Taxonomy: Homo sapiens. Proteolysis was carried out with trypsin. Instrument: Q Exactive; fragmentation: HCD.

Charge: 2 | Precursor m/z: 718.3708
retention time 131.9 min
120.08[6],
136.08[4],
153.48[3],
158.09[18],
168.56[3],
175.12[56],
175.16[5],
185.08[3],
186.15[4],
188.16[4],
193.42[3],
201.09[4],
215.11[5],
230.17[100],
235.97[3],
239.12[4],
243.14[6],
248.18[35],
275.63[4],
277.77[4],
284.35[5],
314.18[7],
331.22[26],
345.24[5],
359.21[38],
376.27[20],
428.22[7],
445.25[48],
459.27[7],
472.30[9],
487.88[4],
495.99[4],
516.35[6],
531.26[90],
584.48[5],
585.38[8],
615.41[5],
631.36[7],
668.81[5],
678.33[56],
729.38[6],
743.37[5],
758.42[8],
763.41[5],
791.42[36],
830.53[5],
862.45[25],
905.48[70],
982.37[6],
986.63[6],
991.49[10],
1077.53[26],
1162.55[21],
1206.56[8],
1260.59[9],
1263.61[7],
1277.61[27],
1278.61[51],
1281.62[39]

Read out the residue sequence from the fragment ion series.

Taking the precursor at m/z 718.3708 with its charge of 2+, we get a neutral mass of 1434.727 Da.

Beginning at water plus a proton (19.018), read the y ions from the C-terminus:
y1 175.12: +156.10 = R
y ion 445.25: +270.13 = a gap that could be N + R
y ion 758.42: +313.17 = a gap of unknown composition
y ion 905.48: +147.06 = F
y ion 1077.53: +172.05 = a gap that could be D + G
Interval from the last y ion to the full peptide (MH+): 358.20 = E with the terminal +229.16

b ladder (N-terminus first), start = proton (1.007):
b1 359.21: +358.20 = E with the terminal +229.16
b3 531.26: +172.05 = a gap that could be D + G
b4 678.33: +147.07 = F
b5 791.42: +113.09 = L/I
b6 862.45: +71.03 = A
b7 991.49: +129.04 = E
b ion 1162.55: +171.06 = a gap that could be G + N
From: last b ion; to: whole peptide (MH+ - H2O); difference: 255.17 = a gap that could be R + V

Given the precursor mass, the b ion at 1162.55 and the y ion at 175.12 break bonds that are 99.07 apart: V

Partial sequence: [TMT6plex]-E[172.05]FLAE[171.06]VR. Each L may be isoleucine.

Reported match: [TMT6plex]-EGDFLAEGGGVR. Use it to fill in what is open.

172.05 Da is GD, whose residues add up to 172.048.
171.06 Da is GGG, whose residues add up to 171.064.
The peptide's calculated mass is 1434.731 Da.

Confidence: very strong, 99%
Fragment annotation: intact tag 230.17 | b3 531.26 | y9 905.48 | y1 175.12 | b4 678.33 | y5 445.25 | b1 359.21 | b5 791.42 | a1 331.22 | y11 1077.53 | b6 862.45 | b10 1162.55 | y1-17 158.09 | b7 991.49 | y8 758.42 | y3-17 314.18 | y5-17 428.22 | imm. F 120.08 | a5 763.41 | AE internal 201.09